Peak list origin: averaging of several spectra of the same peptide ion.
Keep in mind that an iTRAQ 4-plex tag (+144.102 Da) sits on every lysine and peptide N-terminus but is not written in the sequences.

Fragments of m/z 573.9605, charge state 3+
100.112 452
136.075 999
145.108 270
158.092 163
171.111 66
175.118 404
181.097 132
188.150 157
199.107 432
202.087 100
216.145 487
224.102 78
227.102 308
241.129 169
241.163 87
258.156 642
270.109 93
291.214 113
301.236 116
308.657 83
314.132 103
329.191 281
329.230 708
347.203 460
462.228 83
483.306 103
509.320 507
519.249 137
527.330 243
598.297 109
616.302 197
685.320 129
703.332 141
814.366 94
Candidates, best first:
* ALPTYTPESPGDATR (0.99)
Modifications: only the fixed ones
Theoretical neutral mass: 1718.8597 Da
Explained intensity: 87%
Bonds covered: 9 of 14
Protein match: Transketolase-1, chloroplastic (TKL-1, Q8RWV0)
Protein positions: 420-434
Organism: Arabidopsis thaliana
Order not shown by the fragments: P3-T4, Y5-E8, A13-T14
Fragment annotation:
immonium Y 136.075
whole tag 145.108
y1-NH3+ 158.092
int(PT-CO) 171.111
y1+ 175.118
int(PT-H2O) 181.097
a1+ 188.150
int(PT) 199.107
b1+ 216.145
int(PE) 227.102
y2-H2O+ 258.156
int(PGD) 270.109
a2+ 301.236
y6++ 308.657
int(PES) 314.132
y3-H2O+ 329.191
b2+ 329.230
y3+ 347.203
y4+ 462.228
b4-H2O+ 509.320
y5+ 519.249
b4+ 527.330
y6-H2O+ 598.297
y6+ 616.302
y7-H2O+ 685.320
y7+ 703.332
y8-H2O+ 814.366

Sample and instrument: Sample species: Arabidopsis thaliana. The fragments were produced by HCD.